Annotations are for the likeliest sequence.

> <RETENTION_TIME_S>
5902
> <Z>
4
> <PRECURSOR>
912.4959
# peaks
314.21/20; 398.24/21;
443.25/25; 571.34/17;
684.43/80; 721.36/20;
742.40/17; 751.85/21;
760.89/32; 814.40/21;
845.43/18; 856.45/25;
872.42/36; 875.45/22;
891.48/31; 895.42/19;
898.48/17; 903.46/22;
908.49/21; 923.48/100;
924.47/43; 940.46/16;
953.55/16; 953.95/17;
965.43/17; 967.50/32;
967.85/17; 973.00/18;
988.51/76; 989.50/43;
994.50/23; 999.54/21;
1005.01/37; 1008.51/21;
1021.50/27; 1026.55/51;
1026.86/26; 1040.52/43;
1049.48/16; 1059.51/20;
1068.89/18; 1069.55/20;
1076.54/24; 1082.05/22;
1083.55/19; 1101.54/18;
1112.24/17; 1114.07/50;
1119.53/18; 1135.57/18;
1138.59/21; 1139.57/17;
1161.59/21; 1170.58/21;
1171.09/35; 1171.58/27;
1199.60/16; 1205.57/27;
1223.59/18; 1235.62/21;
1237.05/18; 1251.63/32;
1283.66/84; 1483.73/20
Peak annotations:
| m/z | ion |
|---|---|
| 760.89 | y12++ |
| 923.48 | y15++ |
| 1005.01 | y16++ |
| 1040.52 | y17++ |
| 1114.07 | y18++ |
| 1170.58 | y19++ |
| 1283.66 | y21++ |
| 988.51 | y25+++ |
| 1068.89 | y27+++ |
| 314.21 | b3 |
| 443.25 | b4 |
| 571.34 | b5 |
| 684.43 | b6 |
| 953.55 | b9 |
| 903.46 | y7-NH3 |
| 891.48 | y15-CH4SO++ |
| 1082.05 | y18-CH4SO++ |
| 1161.59 | y19-H2O++ |
| 398.24 | internal PTAK |
| 1171.09 | y19++ iso1 |
Best candidate: SLIEKIPTAKPELFAYPLDWSIVDSILM[+15.9949]ERR
Est. probability: 90%
Competing matches: nothing close
Theoretical neutral mass: 3645.9480 Da | Error: +1.8 ppm | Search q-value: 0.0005 | Protein match: RNA-binding protein 25 (Rbm25, B2RY56) | Protein positions: 735-765 | Protein's organism: Mus musculus | Measured neutral mass: 3645.954 Da

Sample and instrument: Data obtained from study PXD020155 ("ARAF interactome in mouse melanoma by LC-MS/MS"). The sample material stems from Mus musculus. Sample details: strain: NRAS-mutated mouse melanoma cells; material: cultured melanoma cells; medium: HAM F-12 with 10% fetal bovine serum; extract: anti-ARAF immunoprecipitation, on-bead tryptic digest. The protein sample was treated with trypsin for digestion. The instrument in this experiment was Q Exactive HF-X; ions were fragmented by HCD.